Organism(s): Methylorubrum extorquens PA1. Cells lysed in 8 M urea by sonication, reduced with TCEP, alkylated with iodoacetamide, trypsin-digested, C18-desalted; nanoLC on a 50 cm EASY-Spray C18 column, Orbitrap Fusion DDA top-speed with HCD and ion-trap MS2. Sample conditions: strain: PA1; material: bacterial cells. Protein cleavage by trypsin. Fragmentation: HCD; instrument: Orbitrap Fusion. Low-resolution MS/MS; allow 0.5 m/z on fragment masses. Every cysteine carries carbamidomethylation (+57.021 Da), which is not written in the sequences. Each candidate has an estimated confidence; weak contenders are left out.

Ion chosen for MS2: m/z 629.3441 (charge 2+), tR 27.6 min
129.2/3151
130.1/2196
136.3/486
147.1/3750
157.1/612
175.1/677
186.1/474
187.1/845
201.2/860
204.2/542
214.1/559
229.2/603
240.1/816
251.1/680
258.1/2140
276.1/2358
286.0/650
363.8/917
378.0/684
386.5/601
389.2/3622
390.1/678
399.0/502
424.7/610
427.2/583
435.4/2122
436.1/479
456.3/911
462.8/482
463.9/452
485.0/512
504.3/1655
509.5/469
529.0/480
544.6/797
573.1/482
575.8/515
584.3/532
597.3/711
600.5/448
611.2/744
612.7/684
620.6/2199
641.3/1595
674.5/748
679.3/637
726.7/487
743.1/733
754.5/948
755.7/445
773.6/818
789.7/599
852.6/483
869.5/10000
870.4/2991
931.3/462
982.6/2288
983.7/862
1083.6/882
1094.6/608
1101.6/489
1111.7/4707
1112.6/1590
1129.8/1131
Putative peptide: RVAEGAGIDLEK (prob. 0.99)
Matched intensity: 67%
Bond coverage: 8 of 11
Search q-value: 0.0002
From protein: Catalase (katA, A0A1S1NVM4)
Residues: 484-495
Taxon: Methylorubrum extorquens
Neutral mass: 1256.674 Da
Stretches of unproven order: V2-E4, G5-A6
Fragment matches: 129.2 is a1; 147.1 is y1; 258.1 is y2-H2O; 276.1 is y2; 389.2 is y3; 390.1 is y3 iso1; 435.4 is b9^2+; 456.3 is b4; 504.3 is y4; 584.3 is b6; 620.6 is prec-H2O^2+; 641.3 is b7; 674.5 is y6; 754.5 is b8; 755.7 is b8 iso1; 852.6 is b9-NH3; 869.5 is b9; 870.4 is b9 iso1; 982.6 is b10; 983.7 is b10 iso1; 1083.6 is y11-H2O or a11; 1094.6 is b11-NH3; 1101.6 is y11; 1111.7 is b11; 1112.6 is b11 iso1